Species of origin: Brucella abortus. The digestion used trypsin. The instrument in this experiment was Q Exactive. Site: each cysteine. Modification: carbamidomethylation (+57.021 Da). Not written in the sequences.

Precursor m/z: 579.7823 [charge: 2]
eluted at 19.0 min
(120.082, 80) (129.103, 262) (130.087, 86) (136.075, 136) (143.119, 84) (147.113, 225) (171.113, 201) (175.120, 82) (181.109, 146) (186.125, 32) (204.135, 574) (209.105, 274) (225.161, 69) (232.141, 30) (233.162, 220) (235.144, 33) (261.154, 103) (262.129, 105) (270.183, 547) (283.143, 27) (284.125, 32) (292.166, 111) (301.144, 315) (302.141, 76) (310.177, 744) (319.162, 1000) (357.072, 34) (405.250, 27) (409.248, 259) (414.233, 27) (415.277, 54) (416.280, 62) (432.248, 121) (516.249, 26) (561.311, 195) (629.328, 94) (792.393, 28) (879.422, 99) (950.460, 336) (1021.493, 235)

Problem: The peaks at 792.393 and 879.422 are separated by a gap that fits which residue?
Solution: The interval measures 87.029 and matches serine (S), residue mass 87.032.

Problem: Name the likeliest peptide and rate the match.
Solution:
1. HAASYPEVER 0.99

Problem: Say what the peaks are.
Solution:
y8 950.460
b2 209.105
y9 1021.493
a2 181.109
imm(Y) 136.075
b3-H2O 262.129
y7 879.422
y5 629.328
y1 175.120
y6 792.393

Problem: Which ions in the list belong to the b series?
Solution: b2.

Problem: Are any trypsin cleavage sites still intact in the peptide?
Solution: None present.

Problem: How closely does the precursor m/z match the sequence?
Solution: Theoretical m/z = 579.7805, thus error = +3.0 ppm.